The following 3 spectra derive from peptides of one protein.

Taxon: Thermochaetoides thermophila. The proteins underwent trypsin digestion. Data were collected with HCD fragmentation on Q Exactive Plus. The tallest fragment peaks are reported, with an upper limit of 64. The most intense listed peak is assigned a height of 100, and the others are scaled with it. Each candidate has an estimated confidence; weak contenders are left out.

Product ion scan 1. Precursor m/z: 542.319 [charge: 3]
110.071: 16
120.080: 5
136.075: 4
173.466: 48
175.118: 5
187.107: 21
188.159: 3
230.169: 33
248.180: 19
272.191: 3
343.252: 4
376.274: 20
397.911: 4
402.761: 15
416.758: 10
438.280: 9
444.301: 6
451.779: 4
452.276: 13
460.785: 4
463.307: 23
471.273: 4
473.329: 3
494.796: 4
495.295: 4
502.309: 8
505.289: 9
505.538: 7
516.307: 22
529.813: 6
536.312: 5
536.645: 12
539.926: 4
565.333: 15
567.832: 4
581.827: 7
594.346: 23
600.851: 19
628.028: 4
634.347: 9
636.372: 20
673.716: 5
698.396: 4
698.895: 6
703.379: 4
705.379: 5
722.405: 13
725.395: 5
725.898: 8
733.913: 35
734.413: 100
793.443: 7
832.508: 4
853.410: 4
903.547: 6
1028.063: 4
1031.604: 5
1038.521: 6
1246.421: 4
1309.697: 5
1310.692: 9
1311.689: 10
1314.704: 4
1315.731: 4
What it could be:
1. [TMT6plex]-K[TMT6plex]GGMAQMSK[TMT6plex] [almost certain]
Ions assigned:
110.071: 16 [?]
120.080: 5 [?]
136.075: 4 [?]
173.466: 48 [?]
175.118: 5 [?]
187.107: 21 [?]
188.159: 3 [?]
230.169: 33 [cleaved tag]
248.180: 19 [?]
272.191: 3 [?]
343.252: 4 [?]
376.274: 20 [y1]
397.911: 4 [?]
402.761: 15 [?]
416.758: 10 [b4 2+]
438.280: 9 [?]
444.301: 6 [?]
451.779: 4 [?]
452.276: 13 [b5 2+]
460.785: 4 [?]
463.307: 23 [y2]
471.273: 4 [?]
473.329: 3 [?]
494.796: 4 [?]
495.295: 4 [?]
502.309: 8 [?]
505.289: 9 [?]
505.538: 7 [?]
516.307: 22 [b6 2+]
529.813: 6 [?]
536.312: 5 [prec-H2O 3+]
536.645: 12 [prec-NH3 3+]
539.926: 4 [?]
565.333: 15 [?]
567.832: 4 [?]
581.827: 7 [b7 2+]
594.346: 23 [y3]
600.851: 19 [?]
628.028: 4 [?]
634.347: 9 [?]
636.372: 20 [?]
673.716: 5 [?]
698.396: 4 [?]
698.895: 6 [?]
703.379: 4 [?]
705.379: 5 [y4-NH3]
722.405: 13 [y4]
725.395: 5 [?]
725.898: 8 [?]
733.913: 35 [?]
734.413: 100 [?]
793.443: 7 [y5]
832.508: 4 [b4]
853.410: 4 [?]
903.547: 6 [b5]
1028.063: 4 [?]
1031.604: 5 [b6]
1038.521: 6 [y8]
1246.421: 4 [?]
1309.697: 5 [?]
1310.692: 9 [?]
1311.689: 10 [?]
1314.704: 4 [?]
1315.731: 4 [?]

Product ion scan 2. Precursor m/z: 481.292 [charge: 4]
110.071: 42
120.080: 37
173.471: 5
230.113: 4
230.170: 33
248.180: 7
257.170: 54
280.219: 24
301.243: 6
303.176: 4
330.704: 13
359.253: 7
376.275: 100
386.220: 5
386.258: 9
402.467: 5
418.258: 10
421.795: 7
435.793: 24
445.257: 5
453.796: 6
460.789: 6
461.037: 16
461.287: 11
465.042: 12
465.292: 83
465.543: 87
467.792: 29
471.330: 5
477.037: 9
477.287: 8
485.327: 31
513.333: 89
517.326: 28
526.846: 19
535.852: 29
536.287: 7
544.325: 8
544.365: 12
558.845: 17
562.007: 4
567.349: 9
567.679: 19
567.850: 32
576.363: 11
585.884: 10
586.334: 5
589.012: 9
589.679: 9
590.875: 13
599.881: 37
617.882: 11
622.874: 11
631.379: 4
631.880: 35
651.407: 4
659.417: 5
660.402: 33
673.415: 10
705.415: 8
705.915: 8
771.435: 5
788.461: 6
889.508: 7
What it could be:
1. [TMT6plex]-K[TMT6plex]M[Oxidation]TVVTQFHK[TMT6plex] [almost certain]
Ions assigned:
110.071: 42 [immonium H]
120.080: 37 [immonium F]
173.471: 5 [?]
230.113: 4 [int(TQ)]
230.170: 33 [cleaved tag]
248.180: 7 [?]
257.170: 54 [y2 2+]
280.219: 24 [?]
301.243: 6 [?]
303.176: 4 [?]
330.704: 13 [y3 2+]
359.253: 7 [?]
376.275: 100 [y1]
386.220: 5 [y4-NH3 2+]
386.258: 9 [?]
402.467: 5 [?]
418.258: 10 [b3 2+]
421.795: 7 [?]
435.793: 24 [?]
445.257: 5 [y5 2+]
453.796: 6 [?]
460.789: 6 [?]
461.037: 16 [?]
461.287: 11 [?]
465.042: 12 [?]
465.292: 83 [prec-CH4SO 4+]
465.543: 87 [prec-CH4SO 4+ iso1]
467.792: 29 [b4 2+]
471.330: 5 [?]
477.037: 9 [prec-NH3 4+]
477.287: 8 [prec-NH3 4+ iso1]
485.327: 31 [?]
513.333: 89 [y2]
517.326: 28 [b5 2+]
526.846: 19 [?]
535.852: 29 [?]
536.287: 7 [?]
544.325: 8 [y7 2+]
544.365: 12 [?]
558.845: 17 [b6-H2O 2+]
562.007: 4 [?]
567.349: 9 [?]
567.679: 19 [?]
567.850: 32 [b6 2+]
576.363: 11 [?]
585.884: 10 [?]
586.334: 5 [y8-NH3 2+]
589.012: 9 [?]
589.679: 9 [?]
590.875: 13 [?]
599.881: 37 [?]
617.882: 11 [?]
622.874: 11 [b7-H2O 2+]
631.379: 4 [?]
631.880: 35 [b7 2+]
651.407: 4 [?]
659.417: 5 [?]
660.402: 33 [y3]
673.415: 10 [?]
705.415: 8 [b8 2+]
705.915: 8 [b8 2+ iso1]
771.435: 5 [y4-NH3]
788.461: 6 [y4]
889.508: 7 [y5]

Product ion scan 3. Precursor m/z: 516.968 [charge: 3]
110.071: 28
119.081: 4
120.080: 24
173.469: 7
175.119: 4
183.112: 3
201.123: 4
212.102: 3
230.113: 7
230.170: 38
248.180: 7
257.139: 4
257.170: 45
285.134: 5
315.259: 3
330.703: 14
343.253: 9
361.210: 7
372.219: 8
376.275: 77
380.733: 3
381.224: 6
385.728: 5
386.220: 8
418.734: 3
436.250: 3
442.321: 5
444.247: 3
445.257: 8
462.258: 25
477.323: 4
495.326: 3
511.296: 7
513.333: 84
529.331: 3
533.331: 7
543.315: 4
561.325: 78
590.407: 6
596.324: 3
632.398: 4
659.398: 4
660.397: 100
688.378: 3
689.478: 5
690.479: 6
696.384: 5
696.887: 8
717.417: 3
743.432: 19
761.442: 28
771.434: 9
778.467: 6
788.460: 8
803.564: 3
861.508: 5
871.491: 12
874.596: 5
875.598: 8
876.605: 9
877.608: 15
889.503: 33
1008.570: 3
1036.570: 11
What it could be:
1. [TMT6plex]-MTVVTQFHK[TMT6plex] [almost certain]
Ions assigned:
110.071: 28 [immonium H]
119.081: 4 [?]
120.080: 24 [immonium F]
173.469: 7 [?]
175.119: 4 [?]
183.112: 3 [int(TV-H2O)]
201.123: 4 [int(TV)]
212.102: 3 [int(TQ-H2O)]
230.113: 7 [int(TQ)]
230.170: 38 [cleaved tag]
248.180: 7 [?]
257.139: 4 [int(FH-CO)]
257.170: 45 [y2 2+]
285.134: 5 [int(FH)]
315.259: 3 [?]
330.703: 14 [y3 2+]
343.253: 9 [?]
361.210: 7 [b1]
372.219: 8 [?]
376.275: 77 [y1]
380.733: 3 [?]
381.224: 6 [?]
385.728: 5 [?]
386.220: 8 [y4-NH3 2+]
418.734: 3 [?]
436.250: 3 [y5-H2O 2+]
442.321: 5 [?]
444.247: 3 [b2-H2O]
445.257: 8 [y5 2+]
462.258: 25 [b2]
477.323: 4 [?]
495.326: 3 [y2-H2O]
511.296: 7 [prec-NH3 3+]
513.333: 84 [y2]
529.331: 3 [?]
533.331: 7 [a3]
543.315: 4 [b3-H2O]
561.325: 78 [b3]
590.407: 6 [?]
596.324: 3 [?]
632.398: 4 [a4]
659.398: 4 [?]
660.397: 100 [b4]
688.378: 3 [?]
689.478: 5 [?]
690.479: 6 [?]
696.384: 5 [?]
696.887: 8 [?]
717.417: 3 [?]
743.432: 19 [b5-H2O]
761.442: 28 [b5]
771.434: 9 [y4-NH3]
778.467: 6 [?]
788.460: 8 [y4]
803.564: 3 [?]
861.508: 5 [a6]
871.491: 12 [b6-H2O]
874.596: 5 [?]
875.598: 8 [?]
876.605: 9 [?]
877.608: 15 [?]
889.503: 33 [b6]
1008.570: 3 [a7]
1036.570: 11 [b7]

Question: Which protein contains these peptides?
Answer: Glucanase (CTHT_0031000, G0S477, Chaetomium thermophilum).

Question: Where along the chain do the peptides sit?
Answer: KMTVVTQFHK (304-313), MTVVTQFHK (305-313), KGGMAQMSK (369-377).

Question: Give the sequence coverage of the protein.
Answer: A total of 19 of 530 residues (4%).